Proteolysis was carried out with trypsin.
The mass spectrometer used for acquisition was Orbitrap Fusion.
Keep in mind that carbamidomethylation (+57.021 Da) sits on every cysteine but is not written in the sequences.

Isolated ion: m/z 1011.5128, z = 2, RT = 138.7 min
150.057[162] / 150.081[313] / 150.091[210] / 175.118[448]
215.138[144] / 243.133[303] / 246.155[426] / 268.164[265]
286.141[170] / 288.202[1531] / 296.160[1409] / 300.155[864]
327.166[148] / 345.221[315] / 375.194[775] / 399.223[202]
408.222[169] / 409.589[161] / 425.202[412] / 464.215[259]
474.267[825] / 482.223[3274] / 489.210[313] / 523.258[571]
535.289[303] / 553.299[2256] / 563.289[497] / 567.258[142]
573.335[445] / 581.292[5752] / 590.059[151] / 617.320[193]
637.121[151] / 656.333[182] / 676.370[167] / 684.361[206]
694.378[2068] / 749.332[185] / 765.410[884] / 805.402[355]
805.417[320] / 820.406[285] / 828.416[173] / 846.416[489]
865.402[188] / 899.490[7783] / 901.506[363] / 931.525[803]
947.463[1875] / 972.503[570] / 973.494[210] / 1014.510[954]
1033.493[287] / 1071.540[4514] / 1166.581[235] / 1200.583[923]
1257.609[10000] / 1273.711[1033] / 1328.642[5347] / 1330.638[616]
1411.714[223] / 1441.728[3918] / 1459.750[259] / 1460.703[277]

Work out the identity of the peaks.
y1 at 175.118, internal LE-CO at 215.138, internal LE at 243.133, y2 at 246.155, a3 at 268.164, internal EGV at 286.141, b3 at 296.160, internal LEG at 300.155, internal PTQ at 327.166, y3 at 375.194, internal LEGV at 399.223, b4 at 425.202, b5-H2O at 464.215, y4 at 474.267, b5 at 482.223, a6 at 553.299, b6-H2O at 563.289, y5 at 573.335, b6 at 581.292, b7-H2O at 676.370, y6-NH3 at 684.361, b7 at 694.378, b8 at 765.410, b9-NH3 at 805.402, y8 at 899.490, y9 at 1014.510, y10 at 1071.540, y11 at 1200.583, y12 at 1257.609, y13 at 1328.642, y14 at 1441.728

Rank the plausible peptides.
- (pyro)-QALEGVLAGEGDPTQVVEAR (very high, 99%)

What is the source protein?
Aspartyl/glutamyl-tRNA(Asn/Gln) amidotransferase subunit B (gatB, A0A0V8RQC7), residues 412 to 431.

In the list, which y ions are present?
y1, y2, y3, y4, y5, y8, y9, y10, y11, y12, y13 and y14.

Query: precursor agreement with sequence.
The computed m/z is 1011.5106; the error is therefore +2.2 ppm.

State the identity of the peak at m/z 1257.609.
At m/z 1257.609: y12, corresponding to the last 12 residues (GEGDPTQVVEAR), charge 1+.